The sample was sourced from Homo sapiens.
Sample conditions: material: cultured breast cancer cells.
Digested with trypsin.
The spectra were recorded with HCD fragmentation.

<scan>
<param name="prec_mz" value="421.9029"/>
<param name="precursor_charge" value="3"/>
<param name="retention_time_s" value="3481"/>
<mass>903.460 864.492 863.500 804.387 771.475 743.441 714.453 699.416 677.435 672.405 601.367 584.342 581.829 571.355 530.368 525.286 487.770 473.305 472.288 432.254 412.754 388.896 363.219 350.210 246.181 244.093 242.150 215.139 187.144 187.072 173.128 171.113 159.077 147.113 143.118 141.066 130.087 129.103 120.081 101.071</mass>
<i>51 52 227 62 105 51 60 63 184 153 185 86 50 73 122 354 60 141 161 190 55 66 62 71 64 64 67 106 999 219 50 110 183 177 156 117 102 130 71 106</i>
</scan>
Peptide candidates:
1) TLGEGEFGKVVK 99%
Mods: none
Elemental formula: C57H94N14O18
Calculated mass: 1262.6871 Da
Error: -0.1 ppm
Bonds covered: 8 of 11
Residues whose order the peaks leave open: G3-E4, G5-E6, G8-K9
Fragment annotation: y_1 = 147.113, y_2 = 246.181, y_3^2 = 173.128, y_5 = 530.368, y_6 = 677.435, y_8 = 863.500, y_8^2 = 432.254, y_10^2 = 525.286, y_11^2 = 581.829, b_2 = 215.139, y_1-H2O = 129.103, y_1-NH3 = 130.087, y_9-H2O^2 = 487.770, a_2 = 187.144, LG-CO internal = 143.118, GE-CO internal = 159.077, LG internal = 171.113, GE internal = 187.072, GEG internal = 244.093, immonium F = 120.081